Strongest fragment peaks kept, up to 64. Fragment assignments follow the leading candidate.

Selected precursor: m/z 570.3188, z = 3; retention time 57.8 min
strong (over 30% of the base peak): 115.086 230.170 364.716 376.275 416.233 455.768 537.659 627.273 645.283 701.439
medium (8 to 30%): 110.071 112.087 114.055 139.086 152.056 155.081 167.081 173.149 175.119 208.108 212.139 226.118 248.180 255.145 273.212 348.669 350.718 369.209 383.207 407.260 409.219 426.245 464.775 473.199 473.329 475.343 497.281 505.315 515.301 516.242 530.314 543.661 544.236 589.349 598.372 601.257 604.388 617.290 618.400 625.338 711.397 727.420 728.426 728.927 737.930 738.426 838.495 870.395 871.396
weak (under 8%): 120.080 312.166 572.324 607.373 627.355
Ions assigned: y(1) +K(+229.16) at 376.28, y(2) +V at 475.34, y(3) +E at 604.39, y(4) +P at 701.44, b(2) +(+229.16)-AD at 416.23, b(3) +V at 515.30, b(4) +G at 572.32, b(5) +R at 728.43, b(5)++ at 364.72, y(9)-H3PO4++ at 598.37, b(5)-NH3 at 711.40, b(7)-H3PO4++ at 455.77, a(1) at 273.21, precursor-H3PO4+++ at 537.66, imm. R-NH3 at 112.09, whole tag at 230.17
Suggested sequence: (+229.16)-ADVGRLS(+79.97)PEVK(+229.16)
Match confidence: 99%
Close rivals: -
Monoisotopic mass: 1707.9326 Da
Matched intensity: 40%
Species: Homo sapiens
Residues the ladder does not order: A1-D2, L6-S7

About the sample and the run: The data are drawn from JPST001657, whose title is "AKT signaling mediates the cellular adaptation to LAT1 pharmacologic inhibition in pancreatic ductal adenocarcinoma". Biological source: Homo sapiens. Digest: trypsin. Instrument for these spectra: Q Exactive.